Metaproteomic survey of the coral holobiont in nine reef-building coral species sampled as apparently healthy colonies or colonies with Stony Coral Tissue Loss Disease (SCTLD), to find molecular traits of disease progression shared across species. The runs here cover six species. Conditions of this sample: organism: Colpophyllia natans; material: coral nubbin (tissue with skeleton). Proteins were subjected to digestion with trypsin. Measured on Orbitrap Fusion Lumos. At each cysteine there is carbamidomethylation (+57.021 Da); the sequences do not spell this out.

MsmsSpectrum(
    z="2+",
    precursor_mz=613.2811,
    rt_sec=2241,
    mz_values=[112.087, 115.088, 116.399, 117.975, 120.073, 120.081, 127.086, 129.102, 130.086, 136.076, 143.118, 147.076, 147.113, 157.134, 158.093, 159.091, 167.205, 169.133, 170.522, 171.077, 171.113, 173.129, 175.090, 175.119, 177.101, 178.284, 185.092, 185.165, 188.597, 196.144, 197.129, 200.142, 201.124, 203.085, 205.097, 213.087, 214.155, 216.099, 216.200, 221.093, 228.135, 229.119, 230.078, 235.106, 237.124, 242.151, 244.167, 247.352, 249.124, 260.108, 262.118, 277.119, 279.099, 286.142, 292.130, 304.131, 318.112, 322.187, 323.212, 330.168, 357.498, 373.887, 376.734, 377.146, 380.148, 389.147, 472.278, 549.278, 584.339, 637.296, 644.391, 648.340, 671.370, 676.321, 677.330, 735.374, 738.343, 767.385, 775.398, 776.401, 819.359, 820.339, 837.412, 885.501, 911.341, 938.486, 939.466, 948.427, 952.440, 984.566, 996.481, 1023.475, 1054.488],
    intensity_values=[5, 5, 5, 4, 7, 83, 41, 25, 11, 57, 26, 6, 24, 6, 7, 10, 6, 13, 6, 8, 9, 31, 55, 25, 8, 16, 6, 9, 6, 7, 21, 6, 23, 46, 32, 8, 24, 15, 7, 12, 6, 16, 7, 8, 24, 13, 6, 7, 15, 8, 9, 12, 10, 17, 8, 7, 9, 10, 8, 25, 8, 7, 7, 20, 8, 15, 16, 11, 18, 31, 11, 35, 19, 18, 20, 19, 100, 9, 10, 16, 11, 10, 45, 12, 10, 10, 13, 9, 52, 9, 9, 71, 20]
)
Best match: AMADVTGEEFR
Probability: 99%
PTMs: none
Chemical formula: C51H80N14O19S
Theoretical neutral mass: 1224.5445 Da
Share of listed intensity explained: 35%
Measured neutral mass: 1224.548 Da
Assigned peaks: 112.087 Imm-R-NH3, 120.081 Imm-F, 158.093 y(1)-NH3, 175.090 a(2), 175.119 y(1), 203.085 b(2), 286.142 int ADV, 318.112 int MAD, 322.187 y(2), 389.147 b(4), 637.296 y(5), 738.343 y(6), 837.412 y(7), 952.440 y(8), 1023.475 y(9)